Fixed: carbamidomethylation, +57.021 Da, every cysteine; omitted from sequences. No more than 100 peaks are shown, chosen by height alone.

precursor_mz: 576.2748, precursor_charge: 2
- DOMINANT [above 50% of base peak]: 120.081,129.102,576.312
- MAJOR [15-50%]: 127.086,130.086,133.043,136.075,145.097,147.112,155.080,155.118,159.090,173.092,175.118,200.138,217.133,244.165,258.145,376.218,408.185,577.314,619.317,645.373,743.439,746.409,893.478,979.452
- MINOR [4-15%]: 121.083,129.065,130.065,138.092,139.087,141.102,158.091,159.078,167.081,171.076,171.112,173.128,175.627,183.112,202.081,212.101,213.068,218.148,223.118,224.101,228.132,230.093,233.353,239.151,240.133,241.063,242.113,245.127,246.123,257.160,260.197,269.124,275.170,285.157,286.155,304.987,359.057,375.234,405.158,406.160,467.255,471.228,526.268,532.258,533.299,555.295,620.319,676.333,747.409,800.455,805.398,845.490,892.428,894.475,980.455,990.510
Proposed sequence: ATSSWGWTQK
Confidence in the match: 99%
PTMs: none
Calculated monoisotopic mass: 1150.5407 Da
Bonds covered: 7 of 9
Taxon: Mus musculus
Neutral mass: 1150.535 Da
Order not fixed by the main ion series: A1-T2, G6-W7
Assigned peaks: 129.102 y1-18 | 130.086 y1-17 | 145.097 a2 | 147.112 y1 | 155.080 b2-18 | 159.090 Imm-W | 173.092 b2 | 242.113 b3-18 | 257.160 y2-18 | 258.145 y2-17 | 275.170 y2 | 376.218 y3 | 619.317 y5 | 620.319 y5 M+1 | 805.398 y6 | 892.428 y7 | 979.452 y8 | 980.455 y8 M+1

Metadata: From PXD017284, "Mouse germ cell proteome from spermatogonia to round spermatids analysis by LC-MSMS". The biological source of the sample is Mus musculus. The sample: material: male germ cells; fraction: fraction 4. Protease for the digest: trypsin. Acquired on Q Exactive HF with HCD.